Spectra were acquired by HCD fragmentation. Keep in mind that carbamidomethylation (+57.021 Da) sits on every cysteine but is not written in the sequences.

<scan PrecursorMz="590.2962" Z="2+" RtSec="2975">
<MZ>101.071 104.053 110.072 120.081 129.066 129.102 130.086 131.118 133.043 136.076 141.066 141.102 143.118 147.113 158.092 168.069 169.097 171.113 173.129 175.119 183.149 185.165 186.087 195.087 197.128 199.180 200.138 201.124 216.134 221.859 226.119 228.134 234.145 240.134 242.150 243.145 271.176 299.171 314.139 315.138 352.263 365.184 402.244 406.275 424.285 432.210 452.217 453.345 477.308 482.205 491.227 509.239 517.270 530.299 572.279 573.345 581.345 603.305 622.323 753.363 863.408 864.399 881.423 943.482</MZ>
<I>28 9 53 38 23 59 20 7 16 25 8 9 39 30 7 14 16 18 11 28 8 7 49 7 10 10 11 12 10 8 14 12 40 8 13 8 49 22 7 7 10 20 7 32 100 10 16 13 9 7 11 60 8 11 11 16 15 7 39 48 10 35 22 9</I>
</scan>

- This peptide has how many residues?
  It contains 12 residues.

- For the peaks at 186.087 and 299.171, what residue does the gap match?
  The peaks are 113.084 apart, matching leucine or isoleucine (L/I) with residue mass 113.084.

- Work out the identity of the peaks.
  147.113 y1 +K; 234.145 y2 +S; 365.184 y3 +M; 452.217 y4 +S; 509.239 y5 +G; 622.323 y6 +I; 753.363 y7 +M; 881.423 y8 +Q; 129.066 b2 +AG; 186.087 b3 +G; 299.171 b4 +L; 129.102 y1-18; 130.086 y1-17; 216.134 y2-18; 491.227 y5-18; 863.408 y8-18; 864.399 y8-17; 432.210 y8-18(2+); 101.071 a2; 158.092 a3; 271.176 a4; 228.134 internal GGL; 104.053 imm. M

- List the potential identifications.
  AGGLQMIGSMSK [secure]

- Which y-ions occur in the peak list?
  y1, y2, y3, y4, y5, y6, y7 and y8.

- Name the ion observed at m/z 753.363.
  Peak m/z 753.363 -> y7: the last 7 residues (MIGSMSK), charge 1+.

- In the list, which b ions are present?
  b2, b3 and b4.

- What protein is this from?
  Alanine--glyoxylate aminotransferase (AGXT, P21549), residues 40 to 51.